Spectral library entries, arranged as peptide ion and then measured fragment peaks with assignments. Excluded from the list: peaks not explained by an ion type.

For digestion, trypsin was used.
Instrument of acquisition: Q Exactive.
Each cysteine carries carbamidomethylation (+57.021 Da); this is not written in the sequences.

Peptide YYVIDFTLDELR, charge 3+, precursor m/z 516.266
102.055	169	imm. E
120.082	999	imm. F
136.076	974	imm. Y
158.093	99	y1-NH3+
175.120	274	y1+
185.166	73	internal VI-CO
187.145	132	internal TL-CO
197.129	43	internal TL-H2O
213.160	18	internal VI
215.140	122	internal TL
229.117	46	internal ID
235.145	37	internal YV-CO
245.077	80	internal DE
263.140	55	internal YV
271.177	74	y2-NH3+
288.204	361	y2+
299.140	449	a2+
327.135	407	b2+
328.186	25	internal VID
340.151	17	internal LDE-H2O
346.139	23	internal DFT-H2O
358.163	20	internal LDE
364.150	34	internal DFT
399.238	39	y3-H2O+
417.246	297	y3+
426.207	45	b3+
491.253	22	internal YVID
532.273	517	y4+
645.358	380	y5+
654.308	24	b5+
746.399	65	y6+
Assignment confidence: firm, 99%